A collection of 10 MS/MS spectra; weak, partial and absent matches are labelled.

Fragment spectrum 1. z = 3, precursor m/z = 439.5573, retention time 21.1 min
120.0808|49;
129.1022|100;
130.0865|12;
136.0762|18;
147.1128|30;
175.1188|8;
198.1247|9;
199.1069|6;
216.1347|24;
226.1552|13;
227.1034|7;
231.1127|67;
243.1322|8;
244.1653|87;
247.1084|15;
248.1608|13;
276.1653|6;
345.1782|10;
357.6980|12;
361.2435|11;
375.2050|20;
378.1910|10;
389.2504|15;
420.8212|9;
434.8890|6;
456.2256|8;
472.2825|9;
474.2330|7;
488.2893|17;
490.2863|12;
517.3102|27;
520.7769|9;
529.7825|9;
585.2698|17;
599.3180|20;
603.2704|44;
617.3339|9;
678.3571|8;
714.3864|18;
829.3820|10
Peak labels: 147.1128 [y1], 244.1653 [y2], 375.2050 [y3], 488.2893 [y4], 617.3339 [y5], 714.3864 [y6], 357.6980 [y6++], 529.7825 [y9++], 474.2330 [b4], 603.2704 [b5], 829.3820 [b7], 129.1022 [y1-H2O], 130.0865 [y1-NH3], 226.1552 [y2-H2O], 599.3180 [y5-H2O], 520.7769 [y9-H2O++], 456.2256 [b4-H2O], 585.2698 [b5-H2O], 231.1127 [a2], 198.1247 [internal SK-H2O], 199.1069 [internal EP-CO], 216.1347 [internal SK], 227.1034 [internal EP], 243.1322 [internal EL], 345.1782 [internal SKE], 120.0808 [F immonium]
Call: (-18.01)-EFSKEPELMPK, moderate, 75% or other, very weak, 25%

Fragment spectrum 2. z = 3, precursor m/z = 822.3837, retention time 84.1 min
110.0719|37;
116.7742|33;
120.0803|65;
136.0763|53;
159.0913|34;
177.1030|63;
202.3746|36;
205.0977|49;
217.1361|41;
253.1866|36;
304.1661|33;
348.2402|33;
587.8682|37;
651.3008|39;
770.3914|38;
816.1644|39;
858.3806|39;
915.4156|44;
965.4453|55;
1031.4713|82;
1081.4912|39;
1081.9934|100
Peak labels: 651.3008 [y5], 858.3806 [y14++], 965.4453 [y16++], 1081.4912 [y18++], 205.0977 [b2], 304.1661 [b3], 177.1030 [a2], 120.0803 [F immonium], 159.0913 [W immonium]
Call: GFVTMTLESLEEIQDVSC(+57.02)AWK plus a sodium ion in place of a proton (+21.982 Da), site not determined, weak, 40% or other, weak, 60%

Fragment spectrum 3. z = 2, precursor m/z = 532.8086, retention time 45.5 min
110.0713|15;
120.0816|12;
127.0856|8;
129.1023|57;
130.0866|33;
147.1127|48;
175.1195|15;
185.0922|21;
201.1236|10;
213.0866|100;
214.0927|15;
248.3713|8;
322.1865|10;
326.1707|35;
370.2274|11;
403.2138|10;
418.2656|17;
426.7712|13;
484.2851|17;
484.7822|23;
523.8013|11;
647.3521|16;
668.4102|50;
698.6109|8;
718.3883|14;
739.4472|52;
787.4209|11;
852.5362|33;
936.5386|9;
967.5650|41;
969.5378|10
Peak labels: 147.1127 [y1], 418.2656 [y4], 668.4102 [y6], 739.4472 [y7], 370.2274 [y7++], 852.5362 [y8], 426.7712 [y8++], 967.5650 [y9], 484.2851 [y9++], 213.0866 [b2], 326.1707 [b3], 647.3521 [b6], 718.3883 [b7], 403.2138 [b8++], 129.1023 [y1-H2O], 130.0866 [y1-NH3], 787.4209 [b8-H2O], 185.0922 [a2], 523.8013 [p-H2O++], 201.1236 [internal SL], 322.1865 [internal IAH], 110.0713 [H immonium], 214.0927 [b2 M+1]
Call: PDIAHLASLK, very strong, 99%
Monoisotopic mass: 1063.6026 Da; Precursor mass error: +0.0 ppm; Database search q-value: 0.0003; Source protein: Leucine-rich repeat-containing protein 47 (LRRC47, Q8N1G4); Order taken from the database: H5-L6

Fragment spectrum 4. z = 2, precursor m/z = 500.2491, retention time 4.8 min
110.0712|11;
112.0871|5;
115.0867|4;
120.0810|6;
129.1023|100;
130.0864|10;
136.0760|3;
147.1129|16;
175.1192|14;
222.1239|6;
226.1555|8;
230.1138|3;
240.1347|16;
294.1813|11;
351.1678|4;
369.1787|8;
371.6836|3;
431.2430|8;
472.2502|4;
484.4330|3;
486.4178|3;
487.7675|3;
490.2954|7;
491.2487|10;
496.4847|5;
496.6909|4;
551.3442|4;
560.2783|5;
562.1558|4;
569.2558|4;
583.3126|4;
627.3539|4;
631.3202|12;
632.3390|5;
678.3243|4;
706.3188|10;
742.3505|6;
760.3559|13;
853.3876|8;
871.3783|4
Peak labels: 147.1129 [y1], 294.1813 [y2], 431.2430 [y3], 560.2783 [y4], 631.3202 [y5], 760.3559 [y6], 240.1347 [b2], 369.1787 [b3], 569.2558 [b5], 706.3188 [b6], 853.3876 [b7], 129.1023 [y1-H2O], 130.0864 [y1-NH3], 742.3505 [y6-H2O], 371.6836 [y6-H2O++], 222.1239 [b2-H2O], 351.1678 [b3-H2O], 678.3243 [a6], 491.2487 [p-H2O++], 110.0712 [H immonium], 120.0810 [F immonium]
Call: (-18.01)-EKEAEHFK, moderate, 70% or other, very weak, 30%

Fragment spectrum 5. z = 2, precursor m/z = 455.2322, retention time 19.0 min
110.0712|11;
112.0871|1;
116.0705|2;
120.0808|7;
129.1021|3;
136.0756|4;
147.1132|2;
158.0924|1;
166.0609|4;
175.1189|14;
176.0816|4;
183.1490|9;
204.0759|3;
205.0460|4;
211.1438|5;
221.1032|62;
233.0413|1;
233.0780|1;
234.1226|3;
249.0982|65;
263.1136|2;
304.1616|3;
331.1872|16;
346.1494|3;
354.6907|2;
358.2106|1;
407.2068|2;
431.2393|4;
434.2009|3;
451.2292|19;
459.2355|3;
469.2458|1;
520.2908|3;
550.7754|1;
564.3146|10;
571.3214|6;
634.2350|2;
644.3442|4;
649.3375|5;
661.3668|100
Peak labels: 175.1189 [y1], 304.1616 [y2], 451.2292 [y3], 564.3146 [y4], 661.3668 [y5], 331.1872 [y5++], 249.0982 [b2], 346.1494 [b3], 459.2355 [b4], 158.0924 [y1-NH3], 434.2009 [y3-NH3], 644.3442 [y5-NH3], 221.1032 [a2], 431.2393 [a4], 183.1490 [internal PL-CO], 211.1438 [internal PL], 358.2106 [internal PLF], 469.2458 [internal Q(-17.03)PLF], 110.0712 [H immonium], 112.0871 [R-NH3 immonium], 120.0808 [F immonium]
Call: HQ(-17.03)PLFER, weak, 60% or other, weak, 40%

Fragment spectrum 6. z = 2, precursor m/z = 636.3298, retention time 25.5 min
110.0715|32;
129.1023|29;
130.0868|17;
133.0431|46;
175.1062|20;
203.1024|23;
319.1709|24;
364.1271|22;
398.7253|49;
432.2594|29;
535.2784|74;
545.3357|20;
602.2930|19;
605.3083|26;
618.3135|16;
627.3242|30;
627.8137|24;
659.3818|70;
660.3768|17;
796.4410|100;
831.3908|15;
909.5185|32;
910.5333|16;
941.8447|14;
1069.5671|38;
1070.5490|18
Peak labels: 319.1709 [y3], 432.2594 [y4], 545.3357 [y5], 659.3818 [y6], 796.4410 [y7], 398.7253 [y7++], 909.5185 [y8], 1069.5671 [y9], 535.2784 [y9++], 203.1024 [b2], 175.1062 [a2], 627.3242 [p-H2O++], 627.8137 [p-NH3++], 110.0715 [H immonium], 133.0431 [C(cam) immonium]
Call: TTC(+57.02)IHNILSGR, very strong, 99%
Monoisotopic mass: 1270.6452 Da; Precursor mass error: -0.1 ppm; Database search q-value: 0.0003; Source protein: Oxysterol-binding protein-related protein 6 (OSBPL6, Q9BZF3); Order taken from the database: S9-R11

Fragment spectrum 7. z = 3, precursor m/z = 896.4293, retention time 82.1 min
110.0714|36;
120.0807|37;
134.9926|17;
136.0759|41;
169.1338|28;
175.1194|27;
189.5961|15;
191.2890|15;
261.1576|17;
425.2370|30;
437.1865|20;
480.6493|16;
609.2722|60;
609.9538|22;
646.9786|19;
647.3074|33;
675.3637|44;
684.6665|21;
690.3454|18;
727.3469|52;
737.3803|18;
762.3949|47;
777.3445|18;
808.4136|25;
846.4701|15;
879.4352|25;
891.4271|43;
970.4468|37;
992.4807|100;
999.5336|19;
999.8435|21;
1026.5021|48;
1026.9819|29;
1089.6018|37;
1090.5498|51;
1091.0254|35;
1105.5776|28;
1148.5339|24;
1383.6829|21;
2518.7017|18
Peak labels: 175.1194 [y1], 675.3637 [y6], 762.3949 [y7], 891.4271 [y8], 992.4807 [y9], 1105.5776 [y10], 1383.6829 [y12], 777.3445 [b6], 120.0807 [F immonium], 136.0759 [Y immonium]
Call: FQSEWVGPC(+57.02)VIDYITESGC(+57.02)AVLR selected as M+1, strong, 90%
Monoisotopic mass: 2685.2567 Da; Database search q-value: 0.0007; Source protein: Gypsy retrotransposon integrase-like protein 1 (GIN1, Q9NXP7); Order taken from the database: F1-V6, G7-I11, D12-Y13, G18-L22

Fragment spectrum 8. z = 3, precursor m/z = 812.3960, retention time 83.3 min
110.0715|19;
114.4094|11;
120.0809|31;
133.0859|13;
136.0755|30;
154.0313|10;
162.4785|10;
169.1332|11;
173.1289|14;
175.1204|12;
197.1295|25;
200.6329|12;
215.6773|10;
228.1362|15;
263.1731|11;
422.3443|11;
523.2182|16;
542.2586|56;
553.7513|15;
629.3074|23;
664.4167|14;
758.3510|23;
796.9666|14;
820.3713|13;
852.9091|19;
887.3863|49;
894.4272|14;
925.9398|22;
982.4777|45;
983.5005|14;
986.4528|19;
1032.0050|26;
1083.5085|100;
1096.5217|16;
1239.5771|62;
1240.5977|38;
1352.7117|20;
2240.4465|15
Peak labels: 175.1204 [y1], 629.3074 [y5], 758.3510 [y6], 887.3863 [y7], 986.4528 [y8], 1083.5085 [y9], 542.2586 [y9++], 925.9398 [y15++], 982.4777 [y16++], 1032.0050 [y17++], 1096.5217 [y18++], 1239.5771 [b11], 169.1332 [internal PV-CO], 197.1295 [internal PV], 120.0809 [F immonium], 136.0755 [Y immonium]
Call: SGVEVLFNELEIPVEEYSFGR with a sodium ion in place of a proton (+21.982 Da) (unlocalised), strong, 90%
Source protein: Unconventional myosin-Ib (MYO1B, O43795)

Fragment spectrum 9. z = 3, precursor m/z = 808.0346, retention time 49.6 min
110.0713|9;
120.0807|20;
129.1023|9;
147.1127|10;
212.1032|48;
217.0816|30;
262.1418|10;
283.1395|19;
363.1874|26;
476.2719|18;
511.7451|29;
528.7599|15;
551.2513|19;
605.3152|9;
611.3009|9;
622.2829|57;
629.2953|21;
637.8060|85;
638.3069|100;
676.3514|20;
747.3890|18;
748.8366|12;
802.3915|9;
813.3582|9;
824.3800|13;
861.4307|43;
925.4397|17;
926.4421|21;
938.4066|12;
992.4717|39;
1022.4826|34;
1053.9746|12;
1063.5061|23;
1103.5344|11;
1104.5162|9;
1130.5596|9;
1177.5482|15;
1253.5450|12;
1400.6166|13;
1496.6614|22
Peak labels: 147.1127 [y1], 363.1874 [y3], 824.3800 [y7], 925.4397 [y8], 1022.4826 [y9], 511.7451 [y9++], 1496.6614 [y13], 748.8366 [y13++], 1053.9746 [y18++], 217.0816 [b2], 813.3582 [b7], 926.4421 [b8], 1253.5450 [b11], 1400.6166 [b12], 129.1023 [y1-H2O], 110.0713 [H immonium], 120.0807 [F immonium]
Call: TDVC(+57.02)TVHLPN(+0.98)DFPTC(+57.02)LTSESK, strong, 95%
Monoisotopic mass: 2421.0828 Da; Precursor mass error: -0.4 ppm; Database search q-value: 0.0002; Source protein: Protein SCAF11 (SCAF11, Q99590); Order taken from the database: T1-D2, C4-H7, P9-D11, C15-S18, E19-S20

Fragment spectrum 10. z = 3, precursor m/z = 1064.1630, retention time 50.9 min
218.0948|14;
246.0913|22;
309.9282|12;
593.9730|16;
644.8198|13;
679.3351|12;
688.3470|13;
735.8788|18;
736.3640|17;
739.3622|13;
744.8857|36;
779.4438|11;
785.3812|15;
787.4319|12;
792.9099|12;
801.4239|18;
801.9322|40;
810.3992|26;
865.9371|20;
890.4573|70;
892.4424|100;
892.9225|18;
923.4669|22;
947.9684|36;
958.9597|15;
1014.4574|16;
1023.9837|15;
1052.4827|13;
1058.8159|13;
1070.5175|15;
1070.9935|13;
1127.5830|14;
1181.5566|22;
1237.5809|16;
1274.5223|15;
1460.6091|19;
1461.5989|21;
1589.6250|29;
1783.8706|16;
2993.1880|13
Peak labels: 1014.4574 [y9], 1274.5223 [y11], 1460.6091 [y13], 1589.6250 [y14], 644.8198 [b11++], 688.3470 [b12++], 744.8857 [b13++], 801.4239 [b14++], 865.9371 [b15++], 923.4669 [b16++], 679.3351 [b12-H2O++], 735.8788 [b13-H2O++], 736.3640 [b13-NH3++], 792.9099 [b14-NH3++]
Call: KRPNLFASDMQSLIEN(+0.98)AEMSTESYDQGK, strong, 90%
Monoisotopic mass: 3189.4594 Da; Precursor mass error: +2.4 ppm; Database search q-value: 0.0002; Source protein: Nucleolar GTP-binding protein 2 (GNL2, Q13823); Order taken from the database: K1-Q11, E18-M19, S20-K28

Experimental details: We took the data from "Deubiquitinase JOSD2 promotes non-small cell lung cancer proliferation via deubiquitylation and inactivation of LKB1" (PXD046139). Sample origin: Homo sapiens. The study asks how the deubiquitinase JOSD2 promotes non-small cell lung cancer growth, and it identifies LKB1 as a substrate whose kinase activity JOSD2 suppresses. Experimental condition: material: cell lysate affinity pull-down. The protein sample was treated with trypsin for digestion. Recorded with HCD fragmentation (instrument: Q Exactive Plus).